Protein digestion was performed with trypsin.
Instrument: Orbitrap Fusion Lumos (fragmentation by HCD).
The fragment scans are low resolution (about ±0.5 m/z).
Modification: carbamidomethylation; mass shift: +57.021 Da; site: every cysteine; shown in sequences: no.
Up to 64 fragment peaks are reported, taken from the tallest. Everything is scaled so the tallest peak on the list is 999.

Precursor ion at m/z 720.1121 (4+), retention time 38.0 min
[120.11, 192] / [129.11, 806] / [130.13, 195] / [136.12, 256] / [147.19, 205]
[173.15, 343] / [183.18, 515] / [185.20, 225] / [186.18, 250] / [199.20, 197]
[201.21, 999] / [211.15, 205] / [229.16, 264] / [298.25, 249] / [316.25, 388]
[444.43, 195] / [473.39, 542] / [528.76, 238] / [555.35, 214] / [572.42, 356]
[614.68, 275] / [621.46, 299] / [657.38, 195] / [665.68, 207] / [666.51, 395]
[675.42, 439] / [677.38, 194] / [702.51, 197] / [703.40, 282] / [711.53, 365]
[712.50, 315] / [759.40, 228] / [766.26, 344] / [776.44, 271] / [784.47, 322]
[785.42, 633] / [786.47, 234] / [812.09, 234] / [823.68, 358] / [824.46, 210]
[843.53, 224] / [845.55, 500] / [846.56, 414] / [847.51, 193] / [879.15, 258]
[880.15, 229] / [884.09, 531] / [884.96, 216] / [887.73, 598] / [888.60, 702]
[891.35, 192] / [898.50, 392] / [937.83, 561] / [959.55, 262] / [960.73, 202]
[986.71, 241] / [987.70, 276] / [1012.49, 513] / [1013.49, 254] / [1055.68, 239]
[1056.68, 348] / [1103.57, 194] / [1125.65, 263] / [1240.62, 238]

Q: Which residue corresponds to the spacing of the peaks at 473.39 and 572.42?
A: It works out to 99.03, which fits valine (V) (residue mass 99.07).

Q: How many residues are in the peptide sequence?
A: Residues: 26.

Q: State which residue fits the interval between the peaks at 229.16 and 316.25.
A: The gap is 87.09, which matches serine (S), residue mass 87.03.

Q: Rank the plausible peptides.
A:
- EVSEGKFQVVEDSLCSGNKPDVPTKK, 0.99

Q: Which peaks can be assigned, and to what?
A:
y1 147.19
y4 473.39
y5 572.42
y7 784.47
y14^2 766.26
y15^2 823.68
y17^2 937.83
y22^3 812.09
y24^3 884.09
b2 229.16
b3 316.25
b10 1103.57
y1-H2O 129.11
y5-NH3 555.35
y16-H2O^2 879.15
b2-H2O 211.15
b3-H2O 298.25
b7-H2O 759.40
b15-H2O^2 845.55
a2 201.21
F immonium 120.11

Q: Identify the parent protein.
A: Peptidase M12B domain-containing protein (A0A913XQI8), residues 864 to 889.

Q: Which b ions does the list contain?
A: b2, b3 and b10.

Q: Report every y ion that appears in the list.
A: y1, y4, y5, y7, y14, y15, y17, y22 and y24.